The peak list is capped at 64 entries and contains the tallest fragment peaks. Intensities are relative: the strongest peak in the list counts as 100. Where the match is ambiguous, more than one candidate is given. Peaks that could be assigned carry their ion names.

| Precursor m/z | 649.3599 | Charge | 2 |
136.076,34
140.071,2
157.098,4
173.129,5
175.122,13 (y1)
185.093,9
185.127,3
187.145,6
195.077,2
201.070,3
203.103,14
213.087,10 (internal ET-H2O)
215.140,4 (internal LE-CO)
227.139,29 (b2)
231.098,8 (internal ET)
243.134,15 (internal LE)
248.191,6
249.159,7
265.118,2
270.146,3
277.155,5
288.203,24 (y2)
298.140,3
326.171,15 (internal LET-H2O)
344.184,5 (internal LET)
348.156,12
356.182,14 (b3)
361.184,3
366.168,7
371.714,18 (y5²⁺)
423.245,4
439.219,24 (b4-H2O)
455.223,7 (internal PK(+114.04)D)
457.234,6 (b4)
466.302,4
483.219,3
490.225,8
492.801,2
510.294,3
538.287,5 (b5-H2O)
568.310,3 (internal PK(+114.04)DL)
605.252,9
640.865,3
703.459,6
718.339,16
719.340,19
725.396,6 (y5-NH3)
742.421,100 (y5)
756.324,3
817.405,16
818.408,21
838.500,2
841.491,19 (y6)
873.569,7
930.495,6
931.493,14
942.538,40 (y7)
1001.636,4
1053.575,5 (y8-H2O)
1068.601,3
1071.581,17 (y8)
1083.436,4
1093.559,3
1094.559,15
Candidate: (+42.01)-ALETVPK(+114.04)DLR
Match confidence: 99%
Competing matches: none
PTMs: acetylation on the N-terminus and a diglycine remnant of ubiquitin on K7 | Formula: C56H96N16O19 | Theoretical neutral mass: 1296.7038 Da | Mass error: +1.1 ppm | Backbone bonds with an ion: 6 of 9 | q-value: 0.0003
Probably co-isolated: TTYLVLDEADR [z=2] - b2 203.103, y3 361.184, b3 366.168, y4 490.225, y5 605.252, y6 718.339, y7 817.405, y8 930.495, y9 1093.559

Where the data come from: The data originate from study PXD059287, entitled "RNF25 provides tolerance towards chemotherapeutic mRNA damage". Species of origin: Homo sapiens. SILAC HAP1 lysates (RIPA, 500 mM NaCl, sonication) pooled 1:1:1, acetone precipitated, trypsin digested; diGly antibody or TiO2 enrichment, SCX fractionation, StageTips; nanoLC C18 55 cm, DDA top15 HCD on Orbitrap. The sample: strain: HAP1; material: cells; dose: 5 µM; time: 4 hours; extract: diGly (ubiquitin remnant) peptide enrichment. The sample was digested using trypsin. These are HCD spectra acquired on Q Exactive Plus.